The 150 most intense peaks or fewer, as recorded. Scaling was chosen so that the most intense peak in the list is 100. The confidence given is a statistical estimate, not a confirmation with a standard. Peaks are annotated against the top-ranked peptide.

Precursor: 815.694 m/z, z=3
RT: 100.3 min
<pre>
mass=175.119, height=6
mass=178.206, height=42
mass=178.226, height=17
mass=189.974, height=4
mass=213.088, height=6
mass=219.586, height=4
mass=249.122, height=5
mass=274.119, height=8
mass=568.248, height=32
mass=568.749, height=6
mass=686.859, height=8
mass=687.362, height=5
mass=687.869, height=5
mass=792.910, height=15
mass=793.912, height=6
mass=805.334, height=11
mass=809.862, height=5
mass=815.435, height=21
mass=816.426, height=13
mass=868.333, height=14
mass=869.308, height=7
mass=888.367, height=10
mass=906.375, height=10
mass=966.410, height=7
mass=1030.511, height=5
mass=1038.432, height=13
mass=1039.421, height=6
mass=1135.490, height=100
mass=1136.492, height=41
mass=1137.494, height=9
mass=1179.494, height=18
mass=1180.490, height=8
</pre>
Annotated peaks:
175.119	y_1+
868.333	y_7+
1038.432	y_9+
1135.490	y_10+
568.248	y_10++
805.334	b_7+
906.375	b_8+
888.367	b_8-H2O+
1179.494	b_11-H2O+
249.122	TF internal
568.749	y_10++ 13C
1136.492	y_10+ 13C
1137.494	y_10+ 13C2
1180.490	b_11-H2O+ 13C
Peptide candidates:
#1 M(ox)HSVNGYTFGSLPGLSMC(cam)AEDR (confidence 0.90)
Modified residues: oxidation on M1 and carbamidomethylation on C18; Molecular formula: C102H157N29O35S3; Theoretical neutral mass: 2444.0559 Da; Bonds covered: 6 of 21; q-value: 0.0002; Precursor neutral mass: 2444.060 Da; Stretches of unproven order: M1-Y7, F9-L12, G14-L15, S16-D21

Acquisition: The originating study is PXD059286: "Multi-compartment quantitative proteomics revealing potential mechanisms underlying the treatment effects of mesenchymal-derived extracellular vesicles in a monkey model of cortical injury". Taxonomy: Macaca mulatta. Recorded for this sample: material: depleted plasma; health: cortical injury of primary motor cortex; time: 14 days after injury (before second infusion). Proteolysis: trypsin. Peptides were fragmented with HCD and the spectra were recorded on Orbitrap Fusion Lumos.